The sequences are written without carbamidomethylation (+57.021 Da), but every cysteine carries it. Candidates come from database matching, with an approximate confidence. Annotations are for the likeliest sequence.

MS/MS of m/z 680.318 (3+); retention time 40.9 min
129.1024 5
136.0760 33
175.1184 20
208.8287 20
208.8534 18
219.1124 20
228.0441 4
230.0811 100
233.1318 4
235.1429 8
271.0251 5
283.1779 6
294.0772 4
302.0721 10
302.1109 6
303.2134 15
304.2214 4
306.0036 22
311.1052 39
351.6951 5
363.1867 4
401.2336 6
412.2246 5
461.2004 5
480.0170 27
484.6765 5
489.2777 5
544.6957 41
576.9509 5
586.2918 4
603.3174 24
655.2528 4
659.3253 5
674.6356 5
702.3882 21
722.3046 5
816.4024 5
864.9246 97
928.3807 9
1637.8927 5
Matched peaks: y15++ = 864.92; b2 = 311.11; immonium Y = 136.08; y5 = 603.32; y6 = 702.39; y1 = 175.12; y2 = 303.21; internal PGK = 283.18; y7++ = 401.23; b6 = 722.30; y11++ = 659.33; y14++ = 816.40; precursor-NH3+++ = 674.64; y15+++ = 576.95; y4 = 489.28; y6++ = 351.70; y5-NH3 = 586.29
Top hit: YM[+15.9949]PGKEEEEEVVNGEKR (confidence 99%)
Chemical formula: C85H135N23O33S
Share of listed intensity explained: 47%
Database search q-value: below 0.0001
Species: Arabidopsis thaliana
Measured neutral mass: 2037.932 Da
Order not fixed by the main ion series: Y1-M2, G4-E6, G14-E15

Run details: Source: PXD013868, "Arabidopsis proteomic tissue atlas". Source species: Arabidopsis thaliana. Recorded for this sample: strain: Columbia-0; genotype: wild type. The sample was digested using trypsin. Precursors were fragmented using HCD; instrument: Q Exactive HF.